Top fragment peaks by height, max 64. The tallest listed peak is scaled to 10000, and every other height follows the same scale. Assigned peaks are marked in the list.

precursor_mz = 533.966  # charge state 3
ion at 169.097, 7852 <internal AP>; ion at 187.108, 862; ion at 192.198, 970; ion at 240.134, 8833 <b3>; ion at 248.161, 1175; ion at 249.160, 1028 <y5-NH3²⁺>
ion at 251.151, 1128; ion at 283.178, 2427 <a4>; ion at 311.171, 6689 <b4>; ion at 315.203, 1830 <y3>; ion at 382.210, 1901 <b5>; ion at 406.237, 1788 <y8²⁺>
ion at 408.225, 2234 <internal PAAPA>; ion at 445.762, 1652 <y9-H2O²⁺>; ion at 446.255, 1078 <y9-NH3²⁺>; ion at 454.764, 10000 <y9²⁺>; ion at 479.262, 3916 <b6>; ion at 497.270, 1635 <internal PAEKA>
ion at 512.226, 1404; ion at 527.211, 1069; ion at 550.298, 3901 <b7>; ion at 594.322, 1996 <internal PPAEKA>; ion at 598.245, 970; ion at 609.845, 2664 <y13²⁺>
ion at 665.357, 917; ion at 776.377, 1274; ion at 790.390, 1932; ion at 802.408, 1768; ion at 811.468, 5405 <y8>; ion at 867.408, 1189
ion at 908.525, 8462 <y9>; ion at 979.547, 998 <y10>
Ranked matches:
1. AAPAAPAAAPPAEKAPAK 98%
Formula: C72H118N20O21; Theoretical neutral mass: 1598.8780 Da; Share of listed intensity explained: 84%; Backbone bonds with an ion: 9 of 17; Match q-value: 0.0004; From protein: Histone H1.2 (H1-2, P15864); Location: 4-21; Cleavage: one end was not made by the enzyme; Order not shown by the fragments: A1-P3, P11-A15, P16-K18

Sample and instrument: The sample under study is from Mus musculus. The digesting enzyme was trypsin. Instrument = Orbitrap Exploris 480; fragmentation = HCD.